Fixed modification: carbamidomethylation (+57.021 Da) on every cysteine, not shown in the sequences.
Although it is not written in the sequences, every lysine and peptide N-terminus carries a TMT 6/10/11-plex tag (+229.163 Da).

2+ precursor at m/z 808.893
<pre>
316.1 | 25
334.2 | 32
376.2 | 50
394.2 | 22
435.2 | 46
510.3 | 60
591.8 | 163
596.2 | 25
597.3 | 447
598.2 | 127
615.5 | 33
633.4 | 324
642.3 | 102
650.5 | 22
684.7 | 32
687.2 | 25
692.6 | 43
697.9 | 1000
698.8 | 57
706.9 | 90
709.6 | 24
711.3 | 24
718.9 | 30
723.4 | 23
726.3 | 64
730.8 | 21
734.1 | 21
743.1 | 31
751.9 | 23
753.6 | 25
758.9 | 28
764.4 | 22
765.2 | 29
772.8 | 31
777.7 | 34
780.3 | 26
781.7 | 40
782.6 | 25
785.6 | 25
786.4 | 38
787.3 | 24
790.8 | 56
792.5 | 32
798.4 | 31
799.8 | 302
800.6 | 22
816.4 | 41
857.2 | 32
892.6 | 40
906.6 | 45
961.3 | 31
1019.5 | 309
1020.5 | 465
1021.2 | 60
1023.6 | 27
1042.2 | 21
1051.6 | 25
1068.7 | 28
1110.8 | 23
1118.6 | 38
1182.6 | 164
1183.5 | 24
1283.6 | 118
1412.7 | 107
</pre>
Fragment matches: 334.2 is y2, 435.2 is y3, 598.2 is y4, 711.3 is y5, 1020.5 is y8, 597.3 is b3, 906.6 is b6, 1019.5 is b7, 1182.6 is b8, 1283.6 is b9, 1412.7 is b10, 316.1 is y2-H2O, 799.8 is parent-H2O²⁺
Possible peptides:
1. GFYPPDIYTEW (99%)
PTMs: only the fixed ones | Formula: C77[13C]4H106N13[15N]O21 | Share of listed intensity explained: 41% | Neutral mass: 1615.771 Da | Order not shown by the fragments: G1-Y3, P4-D6

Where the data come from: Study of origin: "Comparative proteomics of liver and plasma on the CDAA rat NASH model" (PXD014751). The sample was sourced from Rattus norvegicus. Experimental condition: strain: Han Wistar (RjHan:WI); time: 12 weeks on diet; diet: CDAA and CSAA animals mixed in one TMT plex. The protease here was trypsin. Instrument and fragmentation method: Orbitrap Fusion Lumos, CID. Fragments were measured at unit resolution, so match them within 0.5 m/z.